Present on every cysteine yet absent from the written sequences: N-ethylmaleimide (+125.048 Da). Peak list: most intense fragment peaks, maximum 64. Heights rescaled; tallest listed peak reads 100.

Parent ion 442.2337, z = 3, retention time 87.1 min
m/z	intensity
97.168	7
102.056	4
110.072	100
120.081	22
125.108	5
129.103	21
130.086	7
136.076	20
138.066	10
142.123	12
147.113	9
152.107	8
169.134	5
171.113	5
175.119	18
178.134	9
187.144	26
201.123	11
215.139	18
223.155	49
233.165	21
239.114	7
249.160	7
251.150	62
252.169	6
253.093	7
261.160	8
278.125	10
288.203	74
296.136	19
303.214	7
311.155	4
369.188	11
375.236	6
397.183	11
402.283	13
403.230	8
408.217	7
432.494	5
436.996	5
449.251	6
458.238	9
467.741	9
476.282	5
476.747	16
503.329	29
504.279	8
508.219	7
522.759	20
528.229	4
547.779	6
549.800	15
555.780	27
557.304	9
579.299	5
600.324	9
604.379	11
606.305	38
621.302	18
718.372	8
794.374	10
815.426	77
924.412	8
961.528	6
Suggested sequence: LTSAHPSIDDLR
Estimated confidence: confident
Alternative assignments: n/a
Mods: none; Molecular formula: C56H93N17O20; Monoisotopic mass: 1323.6783 Da; Mass error: +0.7 ppm; Matched intensity: 47%; Source protein: NAD(+) hydrolase sarm1 (Sarm, Q6IDD9); Measured neutral mass: 1323.679 Da; Order not fixed by the main ion series: S3-A4, S7-D9
Fragment matches: imm(H) (110.072), y1 (175.119), a2 (187.144), internal-SI (201.123), b2 (215.139), internal-SAH-H2O (278.125), y2 (288.203), internal-SAH (296.136), internal-TSAH (397.183), y3 (403.230), y7++ (408.217), y8-H2O++ (467.741), y8++ (476.747), internal-PSIDD (528.229), y10++ (555.780), y11++ (606.305), y6 (718.372), y7 (815.426)
Another precursor seems to contribute: HLPTLTHDELTTVRK [z=4] - y1 (147.113), b2 (251.150), y2 (303.214), y3 (402.283), b4 (449.251), y4 (503.329), y5 (604.379), y8 (961.528)

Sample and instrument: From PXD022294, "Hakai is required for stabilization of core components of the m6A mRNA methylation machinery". The sample analysed here came from Drosophila melanogaster. Sample details: strain: S2R+; material: cells; genotype: control knockdown (lacZ dsRNA). Proteins were cut into peptides with trypsin. Fragmentation by HCD; spectra measured on Q Exactive Plus.